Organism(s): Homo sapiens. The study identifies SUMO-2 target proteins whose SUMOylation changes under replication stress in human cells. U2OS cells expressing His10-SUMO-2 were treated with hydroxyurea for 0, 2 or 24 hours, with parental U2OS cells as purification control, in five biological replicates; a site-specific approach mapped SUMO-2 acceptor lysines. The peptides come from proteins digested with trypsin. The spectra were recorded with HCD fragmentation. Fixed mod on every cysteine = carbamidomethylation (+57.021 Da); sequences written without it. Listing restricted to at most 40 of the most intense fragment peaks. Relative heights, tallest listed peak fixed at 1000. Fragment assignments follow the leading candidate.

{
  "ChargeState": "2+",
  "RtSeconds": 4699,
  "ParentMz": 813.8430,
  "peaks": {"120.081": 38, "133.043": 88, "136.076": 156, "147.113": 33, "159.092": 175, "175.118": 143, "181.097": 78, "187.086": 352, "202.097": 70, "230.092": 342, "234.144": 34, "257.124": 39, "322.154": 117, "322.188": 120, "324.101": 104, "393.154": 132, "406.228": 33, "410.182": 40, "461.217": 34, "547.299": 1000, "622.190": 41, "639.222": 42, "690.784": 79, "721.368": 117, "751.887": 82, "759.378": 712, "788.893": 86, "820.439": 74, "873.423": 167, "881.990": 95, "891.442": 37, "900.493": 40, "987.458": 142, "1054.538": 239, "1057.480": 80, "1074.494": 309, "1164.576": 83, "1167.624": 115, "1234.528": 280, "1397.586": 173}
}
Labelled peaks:
imm. F 120.081
imm. C(cam) 133.043
imm. Y 136.076
imm. W 159.092
y1 175.118
a1 202.097
b1 230.092
y2 322.188
internal-YC 324.101
b2 393.154
y4 547.299
y11-NH3^2 690.784
y6 759.378
y7 873.423
y8 987.458
y9-NH3 1057.480
y9 1074.494
y10 1234.528
y11 1397.586
Suggested sequence: (carb)-WYCSNNPDPQFR (prob. 99%)
Chemical formula: C71H95N21O22S
Monoisotopic mass: 1625.6681 Da
Precursor mass error: +2.0 ppm
Protein's organism: Homo sapiens
Precursor neutral mass: 1625.671 Da